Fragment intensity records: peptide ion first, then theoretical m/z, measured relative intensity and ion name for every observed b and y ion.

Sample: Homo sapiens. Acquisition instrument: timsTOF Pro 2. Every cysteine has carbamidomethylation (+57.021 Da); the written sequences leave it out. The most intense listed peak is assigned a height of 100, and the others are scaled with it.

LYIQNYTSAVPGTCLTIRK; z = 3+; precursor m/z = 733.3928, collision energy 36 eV
277.155 / 79 "b2"
390.239 / 68 "b3"
523.295 / 83 "y9 2+"
572.829 / 66 "y10 2+"
651.864 / 32 "y12 2+"
702.387 / 99 "y13 2+"
783.919 / 44 "y14 2+"
790.460 / 21 "y6"
795.404 / 72 "b6"
840.941 / 83 "y15 2+"
904.970 / 8 "y16 2+"
948.530 / 82 "y8"
961.512 / 66 "y17 2+"
983.483 / 99 "b8"
1045.582 / 100 "y9"
1054.520 / 68 "b9"

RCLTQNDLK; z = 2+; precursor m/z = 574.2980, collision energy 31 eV
260.197 / 43 "y2"
430.223 / 45 "b3"
489.267 / 15 "y4"
531.271 / 35 "b4"
659.329 / 24 "b5"
773.372 / 38 "b6"
888.399 / 100 "b7"
991.488 / 49 "y8"
1001.483 / 48 "b8"

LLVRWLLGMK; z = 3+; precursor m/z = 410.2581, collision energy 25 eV
482.345 / 100 "b4"
501.799 / 88 "y8 2+"
558.342 / 91 "y9 2+"
668.424 / 49 "b5"
781.508 / 32 "b6"

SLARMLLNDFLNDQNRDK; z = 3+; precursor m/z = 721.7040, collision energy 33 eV
262.140 / 48 "y2"
330.675 / 89 "y5 2+"
393.239 / 56 "b7 2+"
418.241 / 48 "y3"
428.262 / 51 "b4"
445.210 / 76 "y7 2+"
450.260 / 82 "b8 2+"
501.752 / 79 "y8 2+"
507.774 / 55 "b9 2+"
532.284 / 51 "y4"
559.302 / 77 "b5"
575.286 / 29 "y9 2+"
632.799 / 100 "y10 2+"
660.342 / 46 "y5"
672.386 / 70 "b6"
689.821 / 47 "y11 2+"
775.369 / 36 "y6"
785.470 / 33 "b7"
889.412 / 86 "y7"
899.513 / 71 "b8"
951.486 / 71 "b16 2+"
1002.496 / 31 "y8"
1009.000 / 66 "b17 2+"
1014.540 / 78 "b9"
1149.565 / 46 "y9"
1161.609 / 27 "b10"
1264.592 / 8 "y10"
1274.693 / 76 "b11"
1388.735 / 49 "b12"

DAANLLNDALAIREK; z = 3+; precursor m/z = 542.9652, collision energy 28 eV
372.151 / 34 "b4"
432.257 / 24 "y3"
458.267 / 28 "y8 2+"
485.235 / 13 "b5"
515.288 / 83 "y9 2+"
545.341 / 37 "y4"
571.830 / 41 "y10 2+"
616.378 / 53 "y5"
628.372 / 99 "y11 2+"
685.394 / 42 "y12 2+"
712.362 / 33 "b7"
720.912 / 100 "y13 2+"
729.462 / 47 "y6"
800.499 / 33 "y7"
915.526 / 44 "y8"
1029.569 / 23 "y9"
1142.653 / 14 "y10"